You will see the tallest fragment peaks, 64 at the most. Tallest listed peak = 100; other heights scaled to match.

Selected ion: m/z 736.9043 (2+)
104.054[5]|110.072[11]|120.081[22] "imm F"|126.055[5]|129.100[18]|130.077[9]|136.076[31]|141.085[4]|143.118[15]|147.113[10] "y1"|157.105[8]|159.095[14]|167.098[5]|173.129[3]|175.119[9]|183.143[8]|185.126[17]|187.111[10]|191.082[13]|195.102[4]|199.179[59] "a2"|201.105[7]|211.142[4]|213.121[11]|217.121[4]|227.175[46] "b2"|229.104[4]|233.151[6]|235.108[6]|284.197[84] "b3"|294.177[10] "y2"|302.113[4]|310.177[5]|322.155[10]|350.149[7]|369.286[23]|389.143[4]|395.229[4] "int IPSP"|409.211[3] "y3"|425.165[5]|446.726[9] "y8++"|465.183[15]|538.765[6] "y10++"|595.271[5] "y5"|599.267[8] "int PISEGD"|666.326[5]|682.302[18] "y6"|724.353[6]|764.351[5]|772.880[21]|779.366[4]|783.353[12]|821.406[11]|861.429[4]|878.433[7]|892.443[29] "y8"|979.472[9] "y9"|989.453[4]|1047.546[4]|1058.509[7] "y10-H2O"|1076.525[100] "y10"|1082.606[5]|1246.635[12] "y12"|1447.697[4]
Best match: LIGIPSPISEGDFK
ID confidence: almost certain
Modified residues: none; Elemental formula: C68H109N15O21; Precursor error: +1.2 ppm; Explained intensity: 53%; Order not fixed by the main ion series: P7-I8, E10-G11

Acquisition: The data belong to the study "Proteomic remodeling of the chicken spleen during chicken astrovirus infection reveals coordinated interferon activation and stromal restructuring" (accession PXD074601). Organism(s): Gallus gallus. Sample details: strain: specific-pathogen-free White Leghorn; material: spleen; time: 4 days post-infection. Protease: trypsin. Instrument for these spectra: Q Exactive.